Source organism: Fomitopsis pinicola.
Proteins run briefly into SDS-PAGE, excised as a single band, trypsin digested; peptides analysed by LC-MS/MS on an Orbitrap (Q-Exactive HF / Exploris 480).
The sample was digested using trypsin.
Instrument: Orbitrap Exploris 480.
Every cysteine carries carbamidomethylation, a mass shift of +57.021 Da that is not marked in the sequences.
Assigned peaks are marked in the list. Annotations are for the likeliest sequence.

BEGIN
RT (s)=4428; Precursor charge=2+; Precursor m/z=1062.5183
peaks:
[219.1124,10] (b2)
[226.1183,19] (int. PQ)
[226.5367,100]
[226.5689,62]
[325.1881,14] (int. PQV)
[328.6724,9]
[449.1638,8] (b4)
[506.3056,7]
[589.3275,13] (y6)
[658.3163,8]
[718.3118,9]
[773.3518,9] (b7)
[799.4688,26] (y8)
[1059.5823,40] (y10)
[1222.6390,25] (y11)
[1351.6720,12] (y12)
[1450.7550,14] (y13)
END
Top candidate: AFDDPQVEYPYPIGSAQVK (fairly high)
Modified residues: none; Elemental formula: C98H142N22O31; Theoretical neutral mass: 2123.0211 Da; Mass error: +0.4 ppm; Matched intensity: 49%; Cleavages seen: 8 of 18; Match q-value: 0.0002; Protein: protein disulfide-isomerase (FOMPIDRAFT_1022334, S8EKF3); Precursor neutral mass: 2123.022 Da; Order not fixed by the main ion series: A1-F2, P5-Q6, P10-Y11, P12-I13, G14-K19